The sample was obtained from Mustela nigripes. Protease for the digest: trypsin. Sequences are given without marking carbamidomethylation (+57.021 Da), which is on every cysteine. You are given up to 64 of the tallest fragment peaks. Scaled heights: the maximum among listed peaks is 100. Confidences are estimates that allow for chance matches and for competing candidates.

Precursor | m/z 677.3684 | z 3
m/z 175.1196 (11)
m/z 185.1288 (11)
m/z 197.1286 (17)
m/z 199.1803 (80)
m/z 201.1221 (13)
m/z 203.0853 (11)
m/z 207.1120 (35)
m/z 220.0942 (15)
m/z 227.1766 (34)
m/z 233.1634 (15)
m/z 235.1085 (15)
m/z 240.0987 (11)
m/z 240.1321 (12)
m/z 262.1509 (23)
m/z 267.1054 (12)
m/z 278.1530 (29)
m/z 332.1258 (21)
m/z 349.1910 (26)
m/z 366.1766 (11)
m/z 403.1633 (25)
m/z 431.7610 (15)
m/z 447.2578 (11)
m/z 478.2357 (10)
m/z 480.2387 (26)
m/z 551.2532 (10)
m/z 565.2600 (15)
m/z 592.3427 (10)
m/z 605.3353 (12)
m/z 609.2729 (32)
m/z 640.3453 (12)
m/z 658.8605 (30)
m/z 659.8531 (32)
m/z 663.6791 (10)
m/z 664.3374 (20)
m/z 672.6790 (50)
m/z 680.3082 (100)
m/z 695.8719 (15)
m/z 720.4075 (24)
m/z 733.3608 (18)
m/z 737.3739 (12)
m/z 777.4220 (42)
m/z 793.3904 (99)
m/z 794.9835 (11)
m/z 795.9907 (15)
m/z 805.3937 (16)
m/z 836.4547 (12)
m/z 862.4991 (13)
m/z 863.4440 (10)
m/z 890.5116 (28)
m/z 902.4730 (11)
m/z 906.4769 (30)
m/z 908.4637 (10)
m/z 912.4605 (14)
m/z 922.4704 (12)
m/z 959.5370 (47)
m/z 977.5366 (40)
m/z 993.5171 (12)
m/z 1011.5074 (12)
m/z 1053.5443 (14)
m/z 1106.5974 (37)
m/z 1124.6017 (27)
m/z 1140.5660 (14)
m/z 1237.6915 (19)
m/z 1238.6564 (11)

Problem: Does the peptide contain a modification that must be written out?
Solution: No modifications to list.

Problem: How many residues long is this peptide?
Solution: 18 amino acid residues.

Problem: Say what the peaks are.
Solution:
  185.1288 LA internal
  199.1803 a2
  201.1221 IS internal
  203.0853 MA internal
  207.1120 SF-CO internal
  227.1766 b2
  235.1085 SF internal
  278.1530 y2
  332.1258 AEM internal
  349.1910 y3
  366.1766 VEH internal
  403.1633 AEMA internal
  480.2387 y4
  592.3427 b5
  609.2729 y5
  680.3082 y6
  720.4075 b6
  777.4220 b7
  793.3904 y7
  890.5116 b8
  902.4730 y16++
  906.4769 y8
  959.5370 b9-H2O
  977.5366 b9
  1053.5443 y9
  1106.5974 b10-H2O
  1124.6017 b10
  1140.5660 y10
  1237.6915 b11

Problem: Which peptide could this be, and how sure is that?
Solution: LLVEHQGISFLLAEMAMK
ID confidence: confident, 99%